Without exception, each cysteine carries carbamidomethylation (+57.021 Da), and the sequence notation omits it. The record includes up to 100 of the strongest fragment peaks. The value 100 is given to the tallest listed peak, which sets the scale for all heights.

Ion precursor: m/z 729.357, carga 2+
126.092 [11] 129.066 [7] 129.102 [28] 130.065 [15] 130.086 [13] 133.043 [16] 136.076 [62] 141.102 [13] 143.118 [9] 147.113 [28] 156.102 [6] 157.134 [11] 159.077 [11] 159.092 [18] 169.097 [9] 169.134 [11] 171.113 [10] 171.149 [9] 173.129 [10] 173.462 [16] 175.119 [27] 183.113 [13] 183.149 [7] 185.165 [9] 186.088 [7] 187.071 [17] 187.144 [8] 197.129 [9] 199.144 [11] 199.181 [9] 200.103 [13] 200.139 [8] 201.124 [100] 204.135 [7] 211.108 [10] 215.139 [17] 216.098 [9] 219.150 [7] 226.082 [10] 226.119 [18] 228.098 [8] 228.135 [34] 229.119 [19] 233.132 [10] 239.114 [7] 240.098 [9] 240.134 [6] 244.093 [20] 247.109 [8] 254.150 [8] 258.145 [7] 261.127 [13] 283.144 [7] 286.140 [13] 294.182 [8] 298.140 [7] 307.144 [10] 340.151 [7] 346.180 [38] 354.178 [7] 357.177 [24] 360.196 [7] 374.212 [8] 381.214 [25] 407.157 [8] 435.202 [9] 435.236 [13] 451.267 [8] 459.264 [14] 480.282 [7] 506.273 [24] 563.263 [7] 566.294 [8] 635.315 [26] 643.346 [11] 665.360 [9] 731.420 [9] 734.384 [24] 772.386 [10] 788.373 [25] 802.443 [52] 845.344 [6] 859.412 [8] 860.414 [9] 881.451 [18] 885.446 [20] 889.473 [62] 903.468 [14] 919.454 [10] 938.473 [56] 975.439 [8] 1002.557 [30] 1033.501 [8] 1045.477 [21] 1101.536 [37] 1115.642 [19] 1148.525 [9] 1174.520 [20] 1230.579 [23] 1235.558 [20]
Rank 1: INEYGFVEAPYR - 99%
PTMs: none
Chemical formula: C68H96N16O20
Monoisotopic mass: 1456.6987 Da
Matched intensity: 26%
Backbone bonds with an ion: 9 of 11
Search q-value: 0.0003
Neutral mass: 1456.699 Da
Residues the ladder does not order: I1-N2, P10-Y11
What each peak is:
136.076: immonium Y
938.473: y8
1101.536: y9
228.135: b2
175.119: y1
635.315: y5
357.177: b3
734.384: y6
506.273: y4
1230.579: y10
881.451: y7
435.236: y3
211.108: b2-NH3
407.157: internal NEY
200.139: a2
340.151: b3-NH3
298.140: internal EAP

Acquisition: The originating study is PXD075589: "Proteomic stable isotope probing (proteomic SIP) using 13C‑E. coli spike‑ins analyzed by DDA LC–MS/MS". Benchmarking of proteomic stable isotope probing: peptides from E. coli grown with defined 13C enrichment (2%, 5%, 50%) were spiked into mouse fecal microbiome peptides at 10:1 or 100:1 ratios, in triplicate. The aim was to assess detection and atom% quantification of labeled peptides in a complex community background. Sample conditions: organism: mouse gut microbiome with Escherichia coli spike-in; material: feces peptides spiked with E. coli peptides; treatment: 13C-labeled E. coli peptide spike-in; dose: 2 atom% 13C. Protease: trypsin. Mass spectrometer Orbitrap Fusion, fragmentation HCD.